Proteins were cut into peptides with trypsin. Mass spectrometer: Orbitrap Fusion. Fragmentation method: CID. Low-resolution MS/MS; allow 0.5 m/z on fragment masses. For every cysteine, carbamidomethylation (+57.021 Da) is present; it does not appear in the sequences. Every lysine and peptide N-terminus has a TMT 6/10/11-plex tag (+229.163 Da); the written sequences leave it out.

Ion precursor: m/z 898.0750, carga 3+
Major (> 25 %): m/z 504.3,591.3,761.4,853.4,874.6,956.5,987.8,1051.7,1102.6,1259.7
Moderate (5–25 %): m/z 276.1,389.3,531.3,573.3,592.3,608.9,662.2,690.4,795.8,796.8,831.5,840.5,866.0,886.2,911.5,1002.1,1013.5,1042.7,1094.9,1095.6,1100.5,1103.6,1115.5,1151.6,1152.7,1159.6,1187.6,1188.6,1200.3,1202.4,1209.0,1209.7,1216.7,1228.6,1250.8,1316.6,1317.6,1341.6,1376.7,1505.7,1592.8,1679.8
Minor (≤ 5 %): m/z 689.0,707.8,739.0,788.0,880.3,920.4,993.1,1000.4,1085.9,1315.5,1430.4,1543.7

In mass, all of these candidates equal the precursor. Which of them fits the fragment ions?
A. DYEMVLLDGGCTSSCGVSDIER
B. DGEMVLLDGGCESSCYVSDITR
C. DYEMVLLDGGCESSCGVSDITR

B, namely DGEMVLLDGGCESSCYVSDITR. For the b and y ions, the match counts are 1 for A, 24 for B and 6 for C.

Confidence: 99%
Ions assigned:
- y2, 276.1
- y3, 389.3
- y4, 504.3
- b3, 531.3
- y5-H2O, 573.3
- y5, 591.3
- y5 isotope, 592.3
- b10(2+), 608.9
- b4, 662.2
- b11(2+), 689.0
- y6, 690.4
- y12(2+), 739.0
- b5, 761.4
- b13-H2O(2+), 788.0
- y14(2+), 795.8
- b13(2+), 796.8
- b14-H2O(2+), 831.5
- b14(2+), 840.5
- y7, 853.4
- b6, 874.6
- b15-H2O(2+), 911.5
- b15(2+), 920.4
- b16-H2O(2+), 993.1
- b16(2+), 1002.1
- y8, 1013.5
- b17-H2O(2+), 1042.7
- b17(2+), 1051.7
- b18-H2O(2+), 1085.9
- b18(2+), 1094.9
- y9, 1100.5
- b8, 1102.6
- b8 isotope, 1103.6
- b19(2+), 1152.7
- b9, 1159.6
- y10, 1187.6
- b20-H2O(2+), 1200.3
- b20(2+), 1209.0
- b10, 1216.7
- b21-H2O(2+), 1250.8
- b21(2+), 1259.7
- y11, 1316.6
- b11, 1376.7
- b12, 1505.7
- b13, 1592.8
- b14, 1679.8